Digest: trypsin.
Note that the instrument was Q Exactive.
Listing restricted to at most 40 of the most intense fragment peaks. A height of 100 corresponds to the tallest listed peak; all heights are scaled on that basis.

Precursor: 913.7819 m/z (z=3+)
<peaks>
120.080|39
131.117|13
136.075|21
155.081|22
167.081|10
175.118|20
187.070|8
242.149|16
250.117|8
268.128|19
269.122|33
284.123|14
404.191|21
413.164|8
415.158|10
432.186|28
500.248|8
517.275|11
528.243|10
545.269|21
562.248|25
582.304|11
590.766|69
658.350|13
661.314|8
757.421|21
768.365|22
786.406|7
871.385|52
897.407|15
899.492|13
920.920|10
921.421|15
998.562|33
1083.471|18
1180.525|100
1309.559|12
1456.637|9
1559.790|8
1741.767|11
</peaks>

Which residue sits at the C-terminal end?
Arginine, R.

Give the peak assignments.
imm. F = 120.080, imm. Y = 136.075, PG internal = 155.081, y1 = 175.118, GE internal = 187.070, b2 = 242.149, PGN internal = 269.122, EPG internal = 284.123, EPGE internal = 413.164, PGNY internal = 432.186, PGNYI internal = 545.269, PSTFE internal = 562.248, y4 = 582.304, y10 2+ = 590.766, PGNYII internal = 658.350, y6 = 768.365, b7 = 786.406, y15 2+ = 871.385, y7 = 897.407, b8 = 899.492, y16 2+ = 920.920, y16 2+ isotope = 921.421, b9 = 998.562, y9 = 1083.471, y10 = 1180.525, y11 = 1309.559, y12 = 1456.637, b14 = 1559.790, y15 = 1741.767

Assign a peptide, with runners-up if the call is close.
LQPGNYIIVPSTFEPGEEGEYMLR [99%]

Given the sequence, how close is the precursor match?
The calculated m/z comes out at 913.7827, for an error of -0.8 ppm.

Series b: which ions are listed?
b2, b7, b8, b9 and b14.